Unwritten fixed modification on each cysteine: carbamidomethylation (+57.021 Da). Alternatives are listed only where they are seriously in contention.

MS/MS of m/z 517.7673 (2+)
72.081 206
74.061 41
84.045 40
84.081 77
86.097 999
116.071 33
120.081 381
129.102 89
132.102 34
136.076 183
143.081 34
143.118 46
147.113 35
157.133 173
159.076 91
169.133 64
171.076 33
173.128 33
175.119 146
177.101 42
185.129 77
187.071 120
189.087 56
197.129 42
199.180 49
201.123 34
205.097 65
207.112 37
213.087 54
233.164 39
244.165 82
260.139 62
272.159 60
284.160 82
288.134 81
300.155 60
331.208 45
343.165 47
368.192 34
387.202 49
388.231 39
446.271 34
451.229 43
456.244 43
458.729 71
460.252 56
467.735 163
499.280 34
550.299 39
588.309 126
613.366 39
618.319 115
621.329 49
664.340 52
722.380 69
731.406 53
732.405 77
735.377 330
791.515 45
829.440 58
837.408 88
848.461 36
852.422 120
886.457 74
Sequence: DAIFQEGVR
P(correct): 0.99
Close rivals: none
Elemental formula: C45H71N13O15
Calculated monoisotopic mass: 1033.5193 Da
Precursor neutral mass: 1033.520 Da
Identified fragments:
* 86.10 = immonium L/I
* 120.08 = immonium F
* 735.38 = y6
* 72.08 = immonium V
* 157.13 = int AI-CO
* 175.12 = y1
* 588.31 = y5
* 187.07 = b2
* 159.08 = a2
* 185.13 = int AI
* 300.16 = b3
* 272.16 = a3
* 460.25 = y4
* 331.21 = y3
* 84.05 = immonium E-H2O
* 848.46 = y7
* 368.19 = y6++
Probably mixed in: VPDTAVFER (2+, m/z 517.27): b2 197.13, y3 451.23, y4 550.30, y6 722.38, y7 837.41

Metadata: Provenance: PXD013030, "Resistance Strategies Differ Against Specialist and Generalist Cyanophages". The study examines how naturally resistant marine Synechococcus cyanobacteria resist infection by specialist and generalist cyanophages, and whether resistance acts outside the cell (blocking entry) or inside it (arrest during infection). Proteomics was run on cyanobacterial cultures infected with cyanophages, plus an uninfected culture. Digest: trypsin. Acquisition: HCD on Q Exactive.